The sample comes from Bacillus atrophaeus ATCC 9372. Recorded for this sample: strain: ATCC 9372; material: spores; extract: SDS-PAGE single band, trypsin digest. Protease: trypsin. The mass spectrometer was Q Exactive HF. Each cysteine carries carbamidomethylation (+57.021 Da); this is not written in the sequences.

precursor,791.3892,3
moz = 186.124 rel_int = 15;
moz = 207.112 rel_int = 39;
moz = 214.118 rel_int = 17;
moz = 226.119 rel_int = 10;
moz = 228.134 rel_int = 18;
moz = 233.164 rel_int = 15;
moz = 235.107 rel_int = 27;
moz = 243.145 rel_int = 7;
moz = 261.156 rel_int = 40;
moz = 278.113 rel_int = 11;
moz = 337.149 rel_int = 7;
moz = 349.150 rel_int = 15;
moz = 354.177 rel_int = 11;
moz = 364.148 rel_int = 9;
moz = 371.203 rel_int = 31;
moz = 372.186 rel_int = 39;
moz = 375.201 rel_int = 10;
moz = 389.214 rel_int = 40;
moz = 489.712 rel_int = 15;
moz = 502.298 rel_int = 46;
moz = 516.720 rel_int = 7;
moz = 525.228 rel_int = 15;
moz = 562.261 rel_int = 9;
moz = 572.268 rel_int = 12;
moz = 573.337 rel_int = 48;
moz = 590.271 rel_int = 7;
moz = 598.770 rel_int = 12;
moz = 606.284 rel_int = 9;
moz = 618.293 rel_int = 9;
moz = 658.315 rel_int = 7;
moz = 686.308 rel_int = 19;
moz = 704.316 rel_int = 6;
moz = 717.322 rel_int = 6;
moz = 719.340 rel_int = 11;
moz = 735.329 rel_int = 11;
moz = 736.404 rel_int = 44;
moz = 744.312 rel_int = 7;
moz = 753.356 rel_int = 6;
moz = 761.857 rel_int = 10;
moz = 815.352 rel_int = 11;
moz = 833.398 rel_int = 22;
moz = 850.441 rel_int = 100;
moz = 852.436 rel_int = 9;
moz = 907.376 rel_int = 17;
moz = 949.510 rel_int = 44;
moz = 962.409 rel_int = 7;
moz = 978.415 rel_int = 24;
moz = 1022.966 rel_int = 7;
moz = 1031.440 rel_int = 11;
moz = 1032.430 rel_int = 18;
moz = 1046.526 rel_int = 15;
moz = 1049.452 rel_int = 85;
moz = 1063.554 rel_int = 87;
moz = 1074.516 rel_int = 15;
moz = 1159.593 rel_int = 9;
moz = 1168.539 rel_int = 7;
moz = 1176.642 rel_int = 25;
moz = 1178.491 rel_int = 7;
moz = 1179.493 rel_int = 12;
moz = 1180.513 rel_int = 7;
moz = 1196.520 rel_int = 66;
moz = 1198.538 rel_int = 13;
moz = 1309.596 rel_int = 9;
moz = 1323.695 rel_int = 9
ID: AYENKEGDAAFINVNYAIQNK
P(correct): 0.99
PTMs: none
Formula: C105H158N28O35
Theoretical neutral mass: 2371.1444 Da
Precursor error: +0.6 ppm
Matched intensity: 82%
Taxon: Bacillus atrophaeus
Observed mass: 2371.146 Da
Order not fixed by the main ion series: A1-Y2, N4-K5, G7-D8, N20-K21
Matched peaks:
186.124 int NV-CO
207.112 a(2)
214.118 int NV
228.134 int IN
235.107 b(2)
243.145 y(2)-H2O
261.156 y(2)
278.113 int NY
349.150 int NYA
364.148 b(3)
371.203 y(3)-H2O
372.186 y(3)-NH3
375.201 int FIN
389.214 y(3)
489.712 b(9)++
502.298 y(4)
516.720 b(10)-NH3++
525.228 b(10)++
573.337 y(5)
598.770 b(11)++
606.284 b(5)
717.322 b(6)-H2O
735.329 b(6)
736.404 y(6)
753.356 b(14)-NH3++
761.857 b(14)++
850.441 y(7)
907.376 b(8)
949.510 y(8)
978.415 b(9)
1031.440 b(10)-H2O
1032.430 b(10)-NH3
1046.526 y(9)-NH3
1049.452 b(10)
1063.554 y(9)
1159.593 y(10)-NH3
1176.642 y(10)
1179.493 b(11)-NH3
1196.520 b(11)
1309.596 b(12)
1323.695 y(11)